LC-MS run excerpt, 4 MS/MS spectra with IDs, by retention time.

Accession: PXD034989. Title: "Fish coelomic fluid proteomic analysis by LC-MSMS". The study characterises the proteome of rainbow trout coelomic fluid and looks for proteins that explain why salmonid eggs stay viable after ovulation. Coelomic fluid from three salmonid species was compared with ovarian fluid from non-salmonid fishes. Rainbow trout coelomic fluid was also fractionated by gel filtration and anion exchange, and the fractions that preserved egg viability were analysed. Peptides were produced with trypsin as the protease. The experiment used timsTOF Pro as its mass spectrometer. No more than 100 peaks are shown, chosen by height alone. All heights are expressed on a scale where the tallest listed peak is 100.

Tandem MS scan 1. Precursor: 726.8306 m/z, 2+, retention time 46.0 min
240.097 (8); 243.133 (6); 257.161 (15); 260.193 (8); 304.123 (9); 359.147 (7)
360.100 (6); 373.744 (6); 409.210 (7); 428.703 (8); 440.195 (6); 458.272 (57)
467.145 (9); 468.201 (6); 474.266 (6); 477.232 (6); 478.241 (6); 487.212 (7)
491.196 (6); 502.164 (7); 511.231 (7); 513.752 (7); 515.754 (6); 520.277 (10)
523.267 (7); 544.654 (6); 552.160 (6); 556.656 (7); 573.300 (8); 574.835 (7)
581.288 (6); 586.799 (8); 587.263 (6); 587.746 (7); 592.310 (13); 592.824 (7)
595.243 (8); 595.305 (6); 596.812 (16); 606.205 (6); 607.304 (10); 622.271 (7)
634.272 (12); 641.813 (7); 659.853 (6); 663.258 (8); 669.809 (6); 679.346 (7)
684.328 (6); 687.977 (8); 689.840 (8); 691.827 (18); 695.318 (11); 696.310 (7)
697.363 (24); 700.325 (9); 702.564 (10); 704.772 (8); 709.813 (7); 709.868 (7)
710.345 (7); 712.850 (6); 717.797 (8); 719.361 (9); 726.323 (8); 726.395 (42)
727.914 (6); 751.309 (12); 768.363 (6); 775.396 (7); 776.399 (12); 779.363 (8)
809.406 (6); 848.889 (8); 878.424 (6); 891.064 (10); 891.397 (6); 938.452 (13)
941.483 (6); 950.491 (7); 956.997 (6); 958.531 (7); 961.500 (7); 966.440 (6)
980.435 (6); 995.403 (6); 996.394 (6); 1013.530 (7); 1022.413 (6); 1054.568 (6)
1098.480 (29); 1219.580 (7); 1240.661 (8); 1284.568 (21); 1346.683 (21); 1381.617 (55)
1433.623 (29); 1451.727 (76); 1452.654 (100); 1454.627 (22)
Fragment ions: y4 at 458.272, y5 +D at 573.300, y7 +TT at 775.396, y8 +Y at 938.452, y9 +C[Carbamidomethyl] at 1098.480, y10 +W at 1284.568, y11 +P at 1381.617, b8 at 995.403, y2-NH3 at 257.161, y10-NH3++ at 634.272, precursor at 1452.654
Peptide: APWC[Carbamidomethyl]YTTDPSVR
Confidence: very strong
Precursor error: -2.5 ppm; Bond coverage: 7 of 11; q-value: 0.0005; Observed mass: 1451.647 Da

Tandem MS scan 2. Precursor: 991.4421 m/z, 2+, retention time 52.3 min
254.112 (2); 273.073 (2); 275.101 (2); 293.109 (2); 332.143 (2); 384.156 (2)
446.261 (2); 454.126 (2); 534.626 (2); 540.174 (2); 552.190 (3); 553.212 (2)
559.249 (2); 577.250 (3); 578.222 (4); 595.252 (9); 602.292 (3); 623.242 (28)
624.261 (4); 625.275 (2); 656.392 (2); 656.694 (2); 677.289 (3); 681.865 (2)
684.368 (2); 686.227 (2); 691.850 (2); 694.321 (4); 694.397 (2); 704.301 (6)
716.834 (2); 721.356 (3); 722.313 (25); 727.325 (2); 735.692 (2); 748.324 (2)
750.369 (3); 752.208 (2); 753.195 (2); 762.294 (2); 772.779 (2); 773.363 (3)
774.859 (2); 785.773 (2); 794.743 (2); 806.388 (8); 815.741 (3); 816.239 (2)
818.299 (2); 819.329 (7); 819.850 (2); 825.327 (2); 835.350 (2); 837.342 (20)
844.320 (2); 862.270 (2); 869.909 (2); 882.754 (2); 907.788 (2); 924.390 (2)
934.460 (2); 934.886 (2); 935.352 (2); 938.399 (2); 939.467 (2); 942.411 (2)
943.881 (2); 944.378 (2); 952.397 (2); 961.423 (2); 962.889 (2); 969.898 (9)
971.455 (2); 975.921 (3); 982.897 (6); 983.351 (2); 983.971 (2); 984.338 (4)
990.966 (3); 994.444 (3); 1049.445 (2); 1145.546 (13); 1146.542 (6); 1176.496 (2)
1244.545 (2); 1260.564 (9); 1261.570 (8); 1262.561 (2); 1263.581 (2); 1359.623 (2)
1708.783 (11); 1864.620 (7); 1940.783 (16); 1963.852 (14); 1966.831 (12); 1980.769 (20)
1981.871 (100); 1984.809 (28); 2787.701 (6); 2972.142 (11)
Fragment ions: y4 at 446.261, y8 at 806.388, y11 +PNQ at 1145.546, y12 +D at 1260.564, y14++ +WV at 773.363, y15 +Y at 1708.783, b5 at 623.242, b6 +V at 722.313, b7 +D at 837.342, b10 +PNQ at 1176.496, b6-H2O at 704.301, b7-H2O at 819.329, a5 at 595.252, a6 at 694.321, precursor at 1981.871, y11 M+1 at 1146.542, y12 M+1 at 1261.570
Peptide: SGEYWVDPNQGSSEDAIK
Confidence: strong
Precursor error: -0.2 ppm; Bond coverage: 7 of 17; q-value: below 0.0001; Observed mass: 1980.870 Da

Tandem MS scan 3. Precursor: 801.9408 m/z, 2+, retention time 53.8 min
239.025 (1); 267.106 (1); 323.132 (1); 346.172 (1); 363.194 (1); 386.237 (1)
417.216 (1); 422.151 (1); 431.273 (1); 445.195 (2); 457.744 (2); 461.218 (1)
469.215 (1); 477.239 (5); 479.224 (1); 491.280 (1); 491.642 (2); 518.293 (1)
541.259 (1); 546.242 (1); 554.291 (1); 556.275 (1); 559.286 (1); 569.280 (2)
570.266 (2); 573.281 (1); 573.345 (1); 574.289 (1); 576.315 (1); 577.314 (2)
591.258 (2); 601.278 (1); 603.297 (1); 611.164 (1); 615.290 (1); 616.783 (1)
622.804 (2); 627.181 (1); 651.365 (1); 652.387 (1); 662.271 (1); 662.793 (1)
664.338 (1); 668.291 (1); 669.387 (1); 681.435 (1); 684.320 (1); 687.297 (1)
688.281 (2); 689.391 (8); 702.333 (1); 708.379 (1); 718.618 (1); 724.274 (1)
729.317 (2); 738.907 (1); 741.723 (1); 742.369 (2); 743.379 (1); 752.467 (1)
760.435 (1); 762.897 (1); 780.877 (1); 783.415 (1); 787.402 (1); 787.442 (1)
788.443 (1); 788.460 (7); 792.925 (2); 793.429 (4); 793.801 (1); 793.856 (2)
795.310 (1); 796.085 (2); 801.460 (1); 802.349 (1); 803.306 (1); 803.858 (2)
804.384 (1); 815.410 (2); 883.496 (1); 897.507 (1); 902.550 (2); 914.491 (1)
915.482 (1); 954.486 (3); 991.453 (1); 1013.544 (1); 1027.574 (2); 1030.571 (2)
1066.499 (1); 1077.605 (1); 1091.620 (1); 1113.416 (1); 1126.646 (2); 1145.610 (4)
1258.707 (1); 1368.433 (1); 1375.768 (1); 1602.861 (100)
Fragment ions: y3 +STR at 363.194, y5 +GG at 477.239, y6 +V at 576.315, y7 +L at 689.391, y8 +V at 788.460, y10 +EI at 1030.571, y11 +D at 1145.610, y12 +I at 1258.707, b5 at 573.281, b6 +E at 702.333, b7 +I at 815.410, b8 +V at 914.491, b8++ at 457.744, b9 +L at 1027.574, b10 +V at 1126.646, y3-NH3 at 346.172, y6-NH3 at 559.286, y10-NH3 at 1013.544, b6-H2O at 684.320, precursor-H2O++ at 792.925, precursor-NH3++ at 793.429, precursor at 1602.861, int(TDID) at 445.195, b5 M+1 at 574.289
Peptide: KTDIDEIVLVGGSTR
Confidence: very strong
Precursor error: +2.9 ppm; Bond coverage: 9 of 14; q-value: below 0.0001; Observed mass: 1601.867 Da

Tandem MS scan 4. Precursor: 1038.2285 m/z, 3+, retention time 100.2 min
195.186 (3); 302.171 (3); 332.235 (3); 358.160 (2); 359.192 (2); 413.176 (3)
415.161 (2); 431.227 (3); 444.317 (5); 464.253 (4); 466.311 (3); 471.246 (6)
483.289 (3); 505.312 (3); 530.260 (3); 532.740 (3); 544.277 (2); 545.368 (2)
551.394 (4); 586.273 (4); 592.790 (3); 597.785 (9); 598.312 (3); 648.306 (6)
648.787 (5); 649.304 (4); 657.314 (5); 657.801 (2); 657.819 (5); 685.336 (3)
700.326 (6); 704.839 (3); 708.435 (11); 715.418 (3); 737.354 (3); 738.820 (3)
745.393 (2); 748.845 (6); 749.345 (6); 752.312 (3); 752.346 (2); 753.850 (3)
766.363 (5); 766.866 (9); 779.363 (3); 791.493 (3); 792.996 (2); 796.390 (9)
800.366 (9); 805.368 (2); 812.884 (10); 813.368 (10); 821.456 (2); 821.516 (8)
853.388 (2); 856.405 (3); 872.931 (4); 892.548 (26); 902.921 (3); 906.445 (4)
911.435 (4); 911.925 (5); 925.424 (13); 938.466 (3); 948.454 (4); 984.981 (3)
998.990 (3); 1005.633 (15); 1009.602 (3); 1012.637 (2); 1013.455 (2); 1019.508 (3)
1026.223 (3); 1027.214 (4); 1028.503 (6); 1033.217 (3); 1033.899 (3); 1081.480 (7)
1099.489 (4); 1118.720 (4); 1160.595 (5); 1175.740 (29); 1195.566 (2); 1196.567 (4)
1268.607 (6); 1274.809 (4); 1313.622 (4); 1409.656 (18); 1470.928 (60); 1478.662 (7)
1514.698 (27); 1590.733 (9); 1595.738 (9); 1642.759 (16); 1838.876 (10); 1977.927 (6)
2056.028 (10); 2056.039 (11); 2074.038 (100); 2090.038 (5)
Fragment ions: y4 at 444.317, y5 +T at 545.368, y6 +Y at 708.435, y7 +L at 821.516, y8 +A at 892.548, y9 +L at 1005.633, y10 +L at 1118.720, y11 +G at 1175.740, y12 +V at 1274.809, y14 +PV at 1470.928, b7 at 796.390, b8 +E at 925.424, b10 +SS at 1099.489, b12 +LT at 1313.622, b12++ at 657.314, b14 +NS at 1514.698, b15 +Q at 1642.759, b17 +PV at 1838.876, b10-H2O at 1081.480, b11-H2O++ at 597.785, b12-H2O++ at 648.306, b13-H2O at 1409.656, b14-H2O++ at 748.845, b14-NH3++ at 749.345, b15-NH3++ at 813.368, b17-NH3++ at 911.435, b19-NH3 at 1977.927, b20-H2O at 2090.038, a3 at 302.171, int(DIE) at 358.160, b12++ M+1 at 657.819
Peptide: TDLHTDIESSLTNSQPVVGLLALYTLALK
Confidence: very strong
Precursor error: -2.1 ppm; Bond coverage: 15 of 28; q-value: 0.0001; Observed mass: 3111.664 Da